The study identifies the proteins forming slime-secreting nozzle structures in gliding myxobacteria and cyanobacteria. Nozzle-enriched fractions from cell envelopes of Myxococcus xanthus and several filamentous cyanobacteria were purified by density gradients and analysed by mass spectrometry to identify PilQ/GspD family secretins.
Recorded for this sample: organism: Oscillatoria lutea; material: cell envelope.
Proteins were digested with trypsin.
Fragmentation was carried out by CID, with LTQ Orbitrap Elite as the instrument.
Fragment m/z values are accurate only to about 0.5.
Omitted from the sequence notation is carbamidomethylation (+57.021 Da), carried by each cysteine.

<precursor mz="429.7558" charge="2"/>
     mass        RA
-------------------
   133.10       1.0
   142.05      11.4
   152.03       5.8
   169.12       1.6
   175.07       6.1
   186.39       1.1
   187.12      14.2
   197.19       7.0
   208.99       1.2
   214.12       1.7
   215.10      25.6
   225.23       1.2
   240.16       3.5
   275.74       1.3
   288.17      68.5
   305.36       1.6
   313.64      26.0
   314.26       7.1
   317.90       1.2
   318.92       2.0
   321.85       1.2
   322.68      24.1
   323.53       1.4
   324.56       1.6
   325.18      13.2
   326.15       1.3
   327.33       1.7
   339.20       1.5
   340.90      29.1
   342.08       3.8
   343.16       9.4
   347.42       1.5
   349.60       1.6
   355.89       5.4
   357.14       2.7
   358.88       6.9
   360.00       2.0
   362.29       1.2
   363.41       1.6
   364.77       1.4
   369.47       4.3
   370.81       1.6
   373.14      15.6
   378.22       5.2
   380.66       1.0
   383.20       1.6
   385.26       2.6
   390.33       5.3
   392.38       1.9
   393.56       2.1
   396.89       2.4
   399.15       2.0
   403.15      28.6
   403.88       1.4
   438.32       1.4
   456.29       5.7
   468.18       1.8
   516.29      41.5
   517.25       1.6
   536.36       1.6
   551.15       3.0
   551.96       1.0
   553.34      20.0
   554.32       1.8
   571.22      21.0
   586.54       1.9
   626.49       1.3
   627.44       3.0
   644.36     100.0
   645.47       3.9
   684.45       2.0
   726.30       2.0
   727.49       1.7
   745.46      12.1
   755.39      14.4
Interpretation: LTQLN[Deamidated]IR (confidence 99%)
PTMs: deamidation on N5; Theoretical neutral mass: 857.4971 Da; Precursor error: -0.0 ppm; Source protein: DUF3854 domain-containing protein (NIES46_14170, A0A5M3T3C4); Position in protein: 669-675; Measured neutral mass: 857.497 Da; Order not fixed by the main ion series: none
Fragment matches:
644.36,y5
288.17,y2
516.29,y4
403.15,y3
215.10,b2
322.68,y5++
571.22,b5
553.34,b5-H2O
373.14,y6++
187.12,a2
325.18,b3-H2O
745.46,y6
343.16,b3
197.19,b2-H2O
175.07,y1
456.29,b4
645.47,y5 iso1
385.26,y3-H2O
517.25,y4 iso1